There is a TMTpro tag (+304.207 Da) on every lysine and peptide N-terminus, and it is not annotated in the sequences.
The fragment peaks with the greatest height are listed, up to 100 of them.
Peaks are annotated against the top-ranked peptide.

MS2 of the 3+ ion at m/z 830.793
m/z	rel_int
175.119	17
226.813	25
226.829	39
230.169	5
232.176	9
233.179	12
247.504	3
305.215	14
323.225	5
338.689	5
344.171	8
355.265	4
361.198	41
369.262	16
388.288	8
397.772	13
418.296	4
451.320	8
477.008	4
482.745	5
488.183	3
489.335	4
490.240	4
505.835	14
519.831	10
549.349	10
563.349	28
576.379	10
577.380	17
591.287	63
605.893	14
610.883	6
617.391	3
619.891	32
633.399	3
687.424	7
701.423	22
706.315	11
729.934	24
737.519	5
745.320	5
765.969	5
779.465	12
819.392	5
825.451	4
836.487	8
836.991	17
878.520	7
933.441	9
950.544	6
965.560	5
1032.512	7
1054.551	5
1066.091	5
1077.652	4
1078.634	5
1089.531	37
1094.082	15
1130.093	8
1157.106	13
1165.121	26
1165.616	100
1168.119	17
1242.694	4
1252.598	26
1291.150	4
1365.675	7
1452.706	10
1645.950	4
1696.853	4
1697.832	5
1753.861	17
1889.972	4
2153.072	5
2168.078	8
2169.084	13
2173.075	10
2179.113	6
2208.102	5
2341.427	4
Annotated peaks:
ion	m/z
y1 +R	175.119
y2 +W	361.198
y3 +E	490.240
y4 +T	591.287
y5 +D	706.315
y6 +I	819.392
y7 +N	933.441
y8 +V	1032.512
y9 +G	1089.531
y10 +Y	1252.598
y11 +L	1365.675
y12 +S	1452.706
y15 +GPF	1753.861
b1 +K	737.519
b1(2+)	369.262
b2(2+) +G	397.772
b4(2+) +PF	519.831
b5(2+) +S	563.349
b6(2+) +L	619.891
b7(2+) +Y	701.423
b8(2+) +G	729.934
b9(2+) +V	779.465
b10(2+) +N	836.487
b12(2+) +ID	950.544
y2-NH3	344.171
b6-H2O(2+)	610.883
intact tag	305.215
Top candidate: KGPFSLYGVNIDTEWR (99%)
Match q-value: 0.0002
Precursor neutral mass: 2489.357 Da
Stretches of unproven order: P3-F4

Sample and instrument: Digestion: trypsin. Spectra from Orbitrap Fusion Lumos.